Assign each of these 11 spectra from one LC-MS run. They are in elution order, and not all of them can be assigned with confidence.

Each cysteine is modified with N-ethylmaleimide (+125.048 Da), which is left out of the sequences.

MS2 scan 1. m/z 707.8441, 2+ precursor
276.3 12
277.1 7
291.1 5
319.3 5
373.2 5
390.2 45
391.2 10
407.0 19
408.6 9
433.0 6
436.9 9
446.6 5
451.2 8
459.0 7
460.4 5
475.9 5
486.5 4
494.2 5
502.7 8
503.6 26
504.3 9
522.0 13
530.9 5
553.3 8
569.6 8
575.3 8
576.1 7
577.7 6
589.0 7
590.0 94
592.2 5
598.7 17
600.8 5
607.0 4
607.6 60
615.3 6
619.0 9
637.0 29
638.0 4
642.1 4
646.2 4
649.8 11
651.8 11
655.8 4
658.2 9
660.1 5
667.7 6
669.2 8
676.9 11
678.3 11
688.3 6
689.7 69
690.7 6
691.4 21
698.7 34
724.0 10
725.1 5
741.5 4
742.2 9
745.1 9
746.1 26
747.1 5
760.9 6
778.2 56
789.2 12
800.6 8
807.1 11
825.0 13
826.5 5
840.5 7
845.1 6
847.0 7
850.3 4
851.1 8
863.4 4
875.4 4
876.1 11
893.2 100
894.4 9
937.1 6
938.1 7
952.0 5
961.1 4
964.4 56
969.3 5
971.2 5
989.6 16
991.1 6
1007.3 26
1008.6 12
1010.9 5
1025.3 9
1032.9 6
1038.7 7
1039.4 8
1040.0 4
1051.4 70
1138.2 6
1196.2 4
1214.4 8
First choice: ISYSADSTSINTR - 99%
Calculated mass: 1413.6736 Da
Observed mass: 1413.674 Da
Matched peaks: 276.3: y2; 390.2: y3; 391.2: y3 M+1; 433.0: b4-H2O; 451.2: b4; 494.2: a5; 504.3: b5-H2O; 522.0: b5; 590.0: y5; 607.6: y11++; 619.0: b6-H2O; 637.0: b6; 638.0: b6 M+1; 691.4: y6; 698.7: parent-H2O++; 724.0: b7; 725.1: b7 M+1; 778.2: y7; 807.1: b8-H2O; 875.4: y8-H2O; 893.2: y8; 964.4: y9; 1007.3: b10-H2O; 1025.3: b10; 1051.4: y10; 1214.4: y11

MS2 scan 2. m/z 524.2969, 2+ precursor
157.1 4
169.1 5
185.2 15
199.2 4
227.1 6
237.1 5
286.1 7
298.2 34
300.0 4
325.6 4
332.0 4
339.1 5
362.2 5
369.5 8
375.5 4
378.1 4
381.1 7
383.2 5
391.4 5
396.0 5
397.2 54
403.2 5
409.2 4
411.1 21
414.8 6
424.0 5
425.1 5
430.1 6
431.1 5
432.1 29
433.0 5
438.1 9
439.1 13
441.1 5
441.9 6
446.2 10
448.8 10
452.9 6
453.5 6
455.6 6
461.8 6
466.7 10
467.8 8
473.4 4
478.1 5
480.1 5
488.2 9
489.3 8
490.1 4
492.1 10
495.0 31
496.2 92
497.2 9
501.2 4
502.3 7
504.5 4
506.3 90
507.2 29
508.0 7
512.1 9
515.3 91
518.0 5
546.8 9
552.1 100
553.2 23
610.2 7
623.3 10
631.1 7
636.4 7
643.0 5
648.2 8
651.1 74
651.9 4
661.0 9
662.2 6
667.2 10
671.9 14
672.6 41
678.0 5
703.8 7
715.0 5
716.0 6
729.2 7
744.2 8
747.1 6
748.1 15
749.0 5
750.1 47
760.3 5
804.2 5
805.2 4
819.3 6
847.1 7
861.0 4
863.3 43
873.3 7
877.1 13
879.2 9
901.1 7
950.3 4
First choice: AIIVVGGGSM[Oxidation]K - 50% or AILVVGGGSM[Oxidation]K - 50%
Mass alone cannot separate the I and L versions.
Observed mass: 1046.579 Da
Matched peaks for the leading candidate: 185.2: b2; 298.2: b3; 381.1: y3; 397.2: b4; 432.1: y9++; 438.1: y4; 495.0: y5; 496.2: b5; 497.2: b5 M+1; 515.3: parent-H2O++; 552.1: y6; 553.2: b6; 610.2: b7; 651.1: y7; 667.2: b8; 750.1: y8; 863.3: y9

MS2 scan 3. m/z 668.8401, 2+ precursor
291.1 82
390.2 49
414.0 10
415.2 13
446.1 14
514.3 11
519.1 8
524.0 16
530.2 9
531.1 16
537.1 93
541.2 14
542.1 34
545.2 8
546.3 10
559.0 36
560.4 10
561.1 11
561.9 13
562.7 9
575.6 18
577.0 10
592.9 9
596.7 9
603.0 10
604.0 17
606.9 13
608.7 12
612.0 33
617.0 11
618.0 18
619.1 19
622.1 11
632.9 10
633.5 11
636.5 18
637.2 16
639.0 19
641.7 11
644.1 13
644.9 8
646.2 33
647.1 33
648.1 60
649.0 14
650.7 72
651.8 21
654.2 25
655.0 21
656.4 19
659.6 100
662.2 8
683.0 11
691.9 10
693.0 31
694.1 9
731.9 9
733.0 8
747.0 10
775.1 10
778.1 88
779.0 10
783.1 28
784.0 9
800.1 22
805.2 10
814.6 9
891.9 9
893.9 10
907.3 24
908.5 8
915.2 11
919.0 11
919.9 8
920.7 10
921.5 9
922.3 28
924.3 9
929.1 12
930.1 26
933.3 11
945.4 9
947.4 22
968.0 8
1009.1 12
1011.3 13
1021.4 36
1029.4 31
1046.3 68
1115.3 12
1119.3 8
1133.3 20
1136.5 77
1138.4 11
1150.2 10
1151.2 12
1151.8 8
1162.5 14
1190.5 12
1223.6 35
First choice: ISDNEIQFVSGK - 99%
Calculated mass: 1335.6670 Da
Observed mass: 1335.666 Da
Matched peaks: 291.1: y3; 390.2: y4; 531.1: a5; 537.1: y5; 541.2: b5-H2O; 542.1: b5-NH3; 559.0: b5; 612.0: y11++; 654.2: b6-H2O; 659.6: parent-H2O++; 778.1: y7; 779.0: y7 M+1; 800.1: b7; 907.3: y8; 908.5: y8 M+1; 947.4: b8; 1021.4: y9; 1046.3: b9; 1115.3: b10-H2O; 1133.3: b10; 1136.5: y10; 1190.5: b11; 1223.6: y11

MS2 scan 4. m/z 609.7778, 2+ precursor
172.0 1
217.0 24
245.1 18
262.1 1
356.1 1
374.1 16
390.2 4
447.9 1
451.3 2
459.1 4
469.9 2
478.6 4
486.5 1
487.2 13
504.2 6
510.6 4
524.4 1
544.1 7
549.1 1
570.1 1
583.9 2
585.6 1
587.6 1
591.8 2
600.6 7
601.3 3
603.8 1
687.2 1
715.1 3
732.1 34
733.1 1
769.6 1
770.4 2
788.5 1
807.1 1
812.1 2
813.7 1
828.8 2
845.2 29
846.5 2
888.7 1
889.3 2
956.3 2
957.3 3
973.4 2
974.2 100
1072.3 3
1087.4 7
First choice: MIELCNGADK - 99%
Calculated mass: 1217.5420 Da
Observed mass: 1217.541 Da
Matched peaks: 217.0: a2; 245.1: b2; 262.1: y2; 374.1: b3; 390.2: y4; 459.1: a4; 478.6: y8-H2O++; 487.2: b4; 504.2: y5; 544.1: y9++; 600.6: parent-H2O++; 732.1: y6; 733.1: y6 M+1; 845.2: y7; 974.2: y8; 1072.3: b9; 1087.4: y9

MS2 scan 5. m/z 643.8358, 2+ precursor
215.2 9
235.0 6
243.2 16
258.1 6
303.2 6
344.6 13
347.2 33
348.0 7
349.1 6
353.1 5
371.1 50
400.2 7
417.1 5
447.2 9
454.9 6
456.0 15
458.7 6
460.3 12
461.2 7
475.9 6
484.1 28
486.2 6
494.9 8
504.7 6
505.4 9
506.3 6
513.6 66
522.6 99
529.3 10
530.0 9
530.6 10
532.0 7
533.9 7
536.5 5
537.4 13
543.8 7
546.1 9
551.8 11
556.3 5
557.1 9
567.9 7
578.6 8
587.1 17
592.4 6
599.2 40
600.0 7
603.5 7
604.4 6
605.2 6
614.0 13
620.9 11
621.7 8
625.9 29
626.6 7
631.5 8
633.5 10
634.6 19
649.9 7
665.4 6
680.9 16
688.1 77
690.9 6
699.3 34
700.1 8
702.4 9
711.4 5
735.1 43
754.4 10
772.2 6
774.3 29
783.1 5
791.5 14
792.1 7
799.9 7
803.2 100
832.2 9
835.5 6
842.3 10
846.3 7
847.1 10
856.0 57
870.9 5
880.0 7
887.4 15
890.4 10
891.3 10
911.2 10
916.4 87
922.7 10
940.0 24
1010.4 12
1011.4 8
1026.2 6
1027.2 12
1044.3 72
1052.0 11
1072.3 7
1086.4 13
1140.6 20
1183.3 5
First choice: IEQIDPMIAEK - 99%
Calculated mass: 1285.6588 Da
Observed mass: 1285.657 Da
Matched peaks: 215.2: a2; 243.2: b2; 344.6: y6++; 347.2: y3; 353.1: b3-H2O; 371.1: b3; 458.7: y8++; 460.3: y4; 484.1: b4; 522.6: y9++; 599.2: b5; 600.0: b5 M+1; 634.6: parent-H2O++; 688.1: y6; 803.2: y7; 916.4: y8; 1044.3: y9; 1140.6: b10

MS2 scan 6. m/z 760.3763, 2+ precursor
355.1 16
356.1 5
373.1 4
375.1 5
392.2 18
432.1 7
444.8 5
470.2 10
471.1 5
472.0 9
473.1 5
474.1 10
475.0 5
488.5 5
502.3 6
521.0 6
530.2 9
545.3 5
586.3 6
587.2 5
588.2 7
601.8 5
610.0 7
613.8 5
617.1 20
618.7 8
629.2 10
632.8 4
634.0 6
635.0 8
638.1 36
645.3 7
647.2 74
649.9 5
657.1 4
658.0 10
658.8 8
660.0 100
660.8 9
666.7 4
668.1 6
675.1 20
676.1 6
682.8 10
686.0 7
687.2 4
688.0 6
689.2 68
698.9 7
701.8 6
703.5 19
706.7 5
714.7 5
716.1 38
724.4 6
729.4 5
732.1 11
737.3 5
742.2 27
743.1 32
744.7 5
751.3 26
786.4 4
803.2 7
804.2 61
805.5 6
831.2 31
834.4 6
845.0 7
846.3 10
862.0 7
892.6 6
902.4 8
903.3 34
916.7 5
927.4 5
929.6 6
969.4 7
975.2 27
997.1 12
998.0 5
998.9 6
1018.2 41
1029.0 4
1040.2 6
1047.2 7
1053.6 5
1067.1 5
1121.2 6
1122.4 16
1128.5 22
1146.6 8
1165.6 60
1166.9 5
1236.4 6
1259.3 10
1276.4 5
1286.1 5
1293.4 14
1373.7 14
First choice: ILQFDVDPAEMNK - 99%
Calculated mass: 1518.7388 Da
Observed mass: 1518.738 Da
Matched peaks: 355.1: b3; 356.1: b3 M+1; 375.1: y3-NH3; 392.2: y3; 474.1: a4; 502.3: b4; 521.0: y4; 617.1: b5; 647.2: y11++; 689.2: y6; 716.1: b6; 751.3: parent-H2O++; 804.2: y7; 831.2: b7; 903.3: y8; 1018.2: y9; 1128.5: b10; 1165.6: y10; 1259.3: b11; 1276.4: y11-NH3; 1293.4: y11; 1373.7: b12

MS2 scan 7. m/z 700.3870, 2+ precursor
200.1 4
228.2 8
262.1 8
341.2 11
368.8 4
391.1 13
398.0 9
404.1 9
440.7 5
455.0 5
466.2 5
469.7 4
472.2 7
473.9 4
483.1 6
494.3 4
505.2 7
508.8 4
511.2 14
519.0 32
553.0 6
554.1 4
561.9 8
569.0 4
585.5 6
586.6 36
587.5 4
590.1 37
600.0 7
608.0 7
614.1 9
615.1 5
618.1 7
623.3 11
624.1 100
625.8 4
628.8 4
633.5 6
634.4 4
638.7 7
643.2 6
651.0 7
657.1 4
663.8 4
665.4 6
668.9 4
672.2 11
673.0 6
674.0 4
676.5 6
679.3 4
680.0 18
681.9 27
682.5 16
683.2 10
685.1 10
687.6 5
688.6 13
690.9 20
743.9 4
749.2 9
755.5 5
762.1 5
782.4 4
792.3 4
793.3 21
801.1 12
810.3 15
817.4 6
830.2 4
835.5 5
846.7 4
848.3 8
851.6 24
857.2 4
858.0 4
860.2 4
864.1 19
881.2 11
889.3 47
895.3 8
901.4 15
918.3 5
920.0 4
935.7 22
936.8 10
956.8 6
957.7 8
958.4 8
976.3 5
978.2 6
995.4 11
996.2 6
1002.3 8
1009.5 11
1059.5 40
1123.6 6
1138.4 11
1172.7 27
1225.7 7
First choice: NIIGLWLAQESR - 99%
Calculated mass: 1398.7619 Da
Observed mass: 1398.759 Da
Matched peaks: 200.1: a2; 228.2: b2; 262.1: y2; 341.2: b3; 391.1: y3; 398.0: b4; 483.1: a5; 494.3: b5-NH3; 511.2: b5; 519.0: y4; 586.6: y10++; 590.1: y5; 679.3: b6-H2O; 792.3: b7-H2O; 793.3: b7-NH3; 810.3: b7; 881.2: b8; 889.3: y7; 1002.3: y8; 1009.5: b9; 1059.5: y9; 1138.4: b10; 1172.7: y10; 1225.7: b11

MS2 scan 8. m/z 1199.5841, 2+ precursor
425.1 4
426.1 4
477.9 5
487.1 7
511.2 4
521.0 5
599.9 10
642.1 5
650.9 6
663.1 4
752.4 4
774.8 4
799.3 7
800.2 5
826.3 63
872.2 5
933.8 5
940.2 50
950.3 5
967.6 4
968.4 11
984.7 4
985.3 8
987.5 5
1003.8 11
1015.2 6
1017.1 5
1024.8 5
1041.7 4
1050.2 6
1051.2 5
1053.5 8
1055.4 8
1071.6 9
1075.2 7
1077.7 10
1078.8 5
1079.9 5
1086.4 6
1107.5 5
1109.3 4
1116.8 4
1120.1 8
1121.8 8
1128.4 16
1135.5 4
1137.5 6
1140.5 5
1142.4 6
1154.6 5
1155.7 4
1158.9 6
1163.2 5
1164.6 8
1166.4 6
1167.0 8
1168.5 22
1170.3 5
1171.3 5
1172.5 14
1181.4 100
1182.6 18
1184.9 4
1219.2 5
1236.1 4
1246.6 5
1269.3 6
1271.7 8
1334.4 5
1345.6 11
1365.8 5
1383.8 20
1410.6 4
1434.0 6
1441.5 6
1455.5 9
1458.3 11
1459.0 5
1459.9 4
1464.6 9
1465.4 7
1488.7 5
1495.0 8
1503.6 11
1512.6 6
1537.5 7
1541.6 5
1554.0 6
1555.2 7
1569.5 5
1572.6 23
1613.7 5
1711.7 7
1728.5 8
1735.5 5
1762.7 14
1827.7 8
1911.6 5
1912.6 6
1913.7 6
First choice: MIYYVDTENTDLNPELQAIR - 99%
Calculated mass: 2397.1522 Da
Observed mass: 2397.154 Da
Matched peaks: 487.1: y4; 642.1: a5; 826.3: y7; 940.2: y8; 1053.5: y9; 1077.7: y18++; 1168.5: y10; 1345.6: b11; 1383.8: y12; 1441.5: b12-NH3; 1458.3: b12; 1512.6: y13; 1572.6: b13; 1613.7: y14; 1711.7: y15-NH3; 1827.7: y16; 1911.6: b16; 1912.6: b16 M+1

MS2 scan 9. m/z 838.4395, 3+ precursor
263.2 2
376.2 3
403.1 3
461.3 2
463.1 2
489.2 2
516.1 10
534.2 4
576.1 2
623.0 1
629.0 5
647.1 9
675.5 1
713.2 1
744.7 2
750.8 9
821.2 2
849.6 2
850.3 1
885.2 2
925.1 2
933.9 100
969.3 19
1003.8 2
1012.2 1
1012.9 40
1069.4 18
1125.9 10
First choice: YVIISAPAGNDLPTIVYNVNHDK - 90%
Calculated mass: 2512.2962 Da
Observed mass: 2512.297 Da
Matched peaks: 376.2: b3; 489.2: b4; 647.1: b6 or b13-H2O++; 933.9: y17++; 969.3: y18++ or b10-NH3; 1012.9: y19++; 1069.4: y20++; 1125.9: y21++

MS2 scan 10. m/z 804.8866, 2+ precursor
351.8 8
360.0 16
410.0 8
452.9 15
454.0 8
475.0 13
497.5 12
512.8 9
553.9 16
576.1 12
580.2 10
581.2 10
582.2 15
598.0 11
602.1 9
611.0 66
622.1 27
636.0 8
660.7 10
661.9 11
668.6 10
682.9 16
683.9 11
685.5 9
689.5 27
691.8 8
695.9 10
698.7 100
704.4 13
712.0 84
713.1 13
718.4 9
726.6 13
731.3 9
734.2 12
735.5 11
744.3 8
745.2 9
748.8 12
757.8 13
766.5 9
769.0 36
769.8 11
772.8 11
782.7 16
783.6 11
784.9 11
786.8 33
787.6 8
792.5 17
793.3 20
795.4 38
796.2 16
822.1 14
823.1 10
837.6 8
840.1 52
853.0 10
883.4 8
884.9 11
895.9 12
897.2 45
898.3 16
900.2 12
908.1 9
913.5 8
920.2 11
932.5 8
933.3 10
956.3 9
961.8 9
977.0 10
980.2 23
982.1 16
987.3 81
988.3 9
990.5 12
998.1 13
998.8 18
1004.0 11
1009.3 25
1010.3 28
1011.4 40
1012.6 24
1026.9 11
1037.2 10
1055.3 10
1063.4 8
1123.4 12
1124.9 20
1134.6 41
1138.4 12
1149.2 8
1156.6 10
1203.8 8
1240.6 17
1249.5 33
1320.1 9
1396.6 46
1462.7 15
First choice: VLFDFFQTGTYDR - 99%
Calculated mass: 1607.7620 Da
Observed mass: 1607.759 Da
Matched peaks: 360.0: b3; 452.9: y3; 475.0: b4; 553.9: y4; 611.0: y5; 622.1: b5; 698.7: y11++; 712.0: y6; 713.1: y6 M+1; 769.0: b6; 795.4: parent-H2O++; 840.1: y7; 897.2: b7; 898.3: b7 M+1; 987.3: y8; 988.3: y8 M+1; 1055.3: b9; 1134.6: y9; 1138.4: b10-H2O; 1249.5: y10; 1396.6: y11

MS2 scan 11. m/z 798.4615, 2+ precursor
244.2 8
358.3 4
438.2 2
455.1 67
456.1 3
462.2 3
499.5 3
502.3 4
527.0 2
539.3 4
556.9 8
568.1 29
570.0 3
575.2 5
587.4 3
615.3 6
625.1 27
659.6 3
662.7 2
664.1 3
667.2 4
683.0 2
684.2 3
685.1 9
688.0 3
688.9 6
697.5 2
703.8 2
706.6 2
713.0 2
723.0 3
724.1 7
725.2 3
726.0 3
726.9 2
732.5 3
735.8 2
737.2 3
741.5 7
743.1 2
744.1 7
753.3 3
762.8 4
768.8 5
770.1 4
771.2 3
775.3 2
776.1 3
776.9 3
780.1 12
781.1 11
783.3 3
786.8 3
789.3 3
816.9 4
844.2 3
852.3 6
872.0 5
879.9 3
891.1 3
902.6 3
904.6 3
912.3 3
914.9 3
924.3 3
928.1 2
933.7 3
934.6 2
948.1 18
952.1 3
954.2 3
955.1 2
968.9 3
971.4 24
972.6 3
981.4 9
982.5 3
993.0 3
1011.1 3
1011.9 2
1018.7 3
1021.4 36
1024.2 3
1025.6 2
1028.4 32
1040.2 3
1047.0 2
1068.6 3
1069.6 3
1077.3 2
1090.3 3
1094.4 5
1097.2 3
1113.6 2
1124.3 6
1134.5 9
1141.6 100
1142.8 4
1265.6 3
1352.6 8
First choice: IFQLLEQVGIPNPK - 99%
Calculated mass: 1594.9083 Da
Observed mass: 1594.908 Da
Matched peaks: 455.1: y4; 456.1: y4 M+1; 502.3: b4; 568.1: y5; 615.3: b5; 625.1: y6; 744.1: b6; 852.3: y8; 971.4: b8; 972.6: b8 M+1; 981.4: y9; 982.5: y9 M+1; 1028.4: b9; 1094.4: y10; 1141.6: b10; 1142.8: b10 M+1; 1352.6: b12

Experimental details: Digestion enzyme: trypsin. Run on Orbitrap Fusion Lumos, fragmented with CID. Expect fragment mass errors of up to 0.5 m/z.